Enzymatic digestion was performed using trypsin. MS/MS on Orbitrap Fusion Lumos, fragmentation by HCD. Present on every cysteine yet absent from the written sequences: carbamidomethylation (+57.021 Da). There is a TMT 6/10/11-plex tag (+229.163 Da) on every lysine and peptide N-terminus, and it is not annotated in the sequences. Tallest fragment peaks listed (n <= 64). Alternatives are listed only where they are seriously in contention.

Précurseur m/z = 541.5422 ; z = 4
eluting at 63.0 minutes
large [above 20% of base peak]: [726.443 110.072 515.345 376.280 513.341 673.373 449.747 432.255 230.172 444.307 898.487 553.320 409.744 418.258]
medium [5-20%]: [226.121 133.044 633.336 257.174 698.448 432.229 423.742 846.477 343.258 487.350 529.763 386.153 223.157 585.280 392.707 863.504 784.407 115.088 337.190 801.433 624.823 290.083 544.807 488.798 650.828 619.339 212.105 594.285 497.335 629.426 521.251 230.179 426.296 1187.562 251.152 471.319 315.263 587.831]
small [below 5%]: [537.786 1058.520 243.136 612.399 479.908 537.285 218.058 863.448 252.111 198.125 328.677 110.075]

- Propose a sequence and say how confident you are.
  LTAPNHIECPQCHK
Conf.: 0.99
Close rivals: none found

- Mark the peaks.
  110.072 = imm. H | 133.044 = imm. C(cam) | 198.125 = internal PQ-CO | 212.105 = internal PN | 223.157 = internal HI-CO | 226.121 = internal PQ | 230.172 = intact tag | 243.136 = internal IE | 251.152 = internal HI | 252.111 = internal NH | 257.174 = y2^2+ | 290.083 = internal EC | 315.263 = a1 | 328.677 = y3-NH3^2+ | 337.190 = y3^2+ | 343.258 = b1 | 376.280 = y1 | 386.153 = internal CPQ | 392.707 = y4-NH3^2+ | 423.742 = b6-NH3^2+ | 426.296 = b2-H2O | 432.255 = b6^2+ | 444.307 = b2 | 449.747 = y5^2+ | 479.908 = y9^3+ | 487.350 = a3 | 488.798 = b7^2+ | 497.335 = b3-H2O | 513.341 = y2 | 515.345 = b3 | 521.251 = y6-NH3^2+ | 529.763 = y6^2+ | 537.285 = precursor-NH3^4+ | 544.807 = b8-NH3^2+ | 553.320 = b8^2+ | 585.280 = y7-H2O^2+ | 594.285 = y7^2+ | 612.399 = b4 | 624.823 = b9-NH3^2+ | 633.336 = b9^2+ | 650.828 = y8^2+ | 673.373 = y3 | 698.448 = a5 | 726.443 = b5 | 784.407 = y4-NH3 | 801.433 = y4 | 846.477 = b6-NH3 | 863.504 = b6 | 898.487 = y5 | 1058.520 = y6 | 1187.562 = y7

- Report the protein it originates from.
  Large ribosomal subunit protein bL32 (rpmF, Q24U37), residues 22 to 35.

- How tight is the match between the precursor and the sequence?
  The error is +12.3 ppm, given a calculated m/z of 541.5355.

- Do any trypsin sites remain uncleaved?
  The peptide contains none.